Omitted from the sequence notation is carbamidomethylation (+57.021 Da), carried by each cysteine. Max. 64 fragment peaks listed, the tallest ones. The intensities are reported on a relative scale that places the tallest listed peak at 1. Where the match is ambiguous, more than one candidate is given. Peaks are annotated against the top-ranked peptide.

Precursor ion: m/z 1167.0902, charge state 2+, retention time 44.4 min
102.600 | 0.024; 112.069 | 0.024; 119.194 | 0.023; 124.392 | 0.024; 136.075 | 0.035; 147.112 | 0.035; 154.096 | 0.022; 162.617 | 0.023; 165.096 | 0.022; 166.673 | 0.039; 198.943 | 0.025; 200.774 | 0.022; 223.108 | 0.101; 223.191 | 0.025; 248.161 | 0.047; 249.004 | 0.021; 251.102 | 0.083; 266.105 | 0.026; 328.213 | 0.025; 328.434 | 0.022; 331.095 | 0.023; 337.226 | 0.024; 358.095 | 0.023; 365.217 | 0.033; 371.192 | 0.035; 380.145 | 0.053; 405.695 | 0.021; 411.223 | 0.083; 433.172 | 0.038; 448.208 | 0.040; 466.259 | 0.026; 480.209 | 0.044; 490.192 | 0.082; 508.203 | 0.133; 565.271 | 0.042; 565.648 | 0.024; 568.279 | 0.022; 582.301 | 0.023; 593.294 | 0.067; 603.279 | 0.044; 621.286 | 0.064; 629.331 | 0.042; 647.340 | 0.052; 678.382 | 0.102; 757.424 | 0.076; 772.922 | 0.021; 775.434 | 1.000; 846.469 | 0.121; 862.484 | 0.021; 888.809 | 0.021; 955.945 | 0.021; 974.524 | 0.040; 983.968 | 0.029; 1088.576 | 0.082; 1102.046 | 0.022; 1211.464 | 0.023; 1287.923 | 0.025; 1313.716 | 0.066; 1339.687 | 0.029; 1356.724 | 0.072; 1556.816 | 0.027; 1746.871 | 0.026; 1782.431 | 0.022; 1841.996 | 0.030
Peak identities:
147.112	y_1
248.161	y_2
411.223	y_3
678.382	y_6
775.434	y_7
846.469	y_8
974.524	y_9
1088.576	y_10
1356.724	y_12
251.102	b_2
380.145	b_3
508.203	b_5
621.286	b_6
757.424	y_7-18
1339.687	y_12-17
433.172	b_4-18
490.192	b_5-18
603.279	b_6-18
223.108	a_2
480.209	a_5
593.294	a_6
365.217	int. PPGL
371.192	int. EAGI
582.301	int. PK(+43.01)NQA
629.331	int. PPGLYT
136.075	Y immonium
Peptide: SYEAGILENPK(+43.01)NQAPPGLYTK (prob. 99%)
PTMs: carbamylation on K11
Calculated mass: 2332.1699 Da
From protein: Argininosuccinate synthase (ASS1, P00966)
Location: 189-209
Order taken from the database: S1-Y2, A4-G5, L7-N9, P10-K11, P16-L18

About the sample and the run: The sample material stems from Homo sapiens. Conditions of this sample: clinical group: histologically normal; time: adult; material: liver; extract: SDS-PAGE gel protein fractionation; method: gel fractionation, LTQ Orbitrap Velos; fraction: 09. Fragmentation used: HCD.